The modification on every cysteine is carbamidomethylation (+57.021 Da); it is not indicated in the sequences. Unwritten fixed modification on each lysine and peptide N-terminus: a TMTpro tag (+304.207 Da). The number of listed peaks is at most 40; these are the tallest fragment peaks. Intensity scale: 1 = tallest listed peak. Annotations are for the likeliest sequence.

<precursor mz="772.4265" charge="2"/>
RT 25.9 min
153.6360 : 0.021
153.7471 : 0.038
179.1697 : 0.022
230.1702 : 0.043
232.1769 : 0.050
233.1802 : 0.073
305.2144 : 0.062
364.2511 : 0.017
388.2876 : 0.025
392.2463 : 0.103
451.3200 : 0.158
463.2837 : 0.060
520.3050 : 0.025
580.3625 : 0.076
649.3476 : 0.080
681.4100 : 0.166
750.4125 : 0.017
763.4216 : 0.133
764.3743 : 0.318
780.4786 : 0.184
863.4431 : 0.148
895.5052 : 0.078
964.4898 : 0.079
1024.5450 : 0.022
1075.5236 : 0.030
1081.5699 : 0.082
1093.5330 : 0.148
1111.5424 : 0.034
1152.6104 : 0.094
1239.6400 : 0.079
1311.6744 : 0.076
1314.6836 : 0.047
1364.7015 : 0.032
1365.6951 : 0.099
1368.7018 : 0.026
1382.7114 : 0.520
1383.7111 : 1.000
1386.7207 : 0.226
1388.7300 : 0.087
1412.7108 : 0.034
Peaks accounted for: 451.32 y1 +K, 580.36 y2 +E, 681.41 y3 +T, 780.48 y4 +V, 895.51 y5 +D, 1024.55 y6 +E, 1081.57 y7 +G, 1152.61 y8 +A, 392.25 b1 +S, 463.28 b2 +A, 520.31 b3 +G, 649.35 b4 +E, 764.37 b5 +D, 863.44 b6 +V, 964.49 b7 +T, 1093.53 b8 +E, 1075.52 b8-H2O, 364.25 a1, 763.42 precursor-H2O++, 305.21 whole tag
Matches:
* SAGEDVTEK, confident
PTMs: only the fixed ones; Elemental formula: C53[13C]14H112N12[15N]4O24; Intensity explained: 45%; Taxon: Mus musculus; Observed mass: 1542.838 Da

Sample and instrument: Organism of origin: Mus musculus. Digestion protease: trypsin. Spectra were acquired by HCD fragmentation.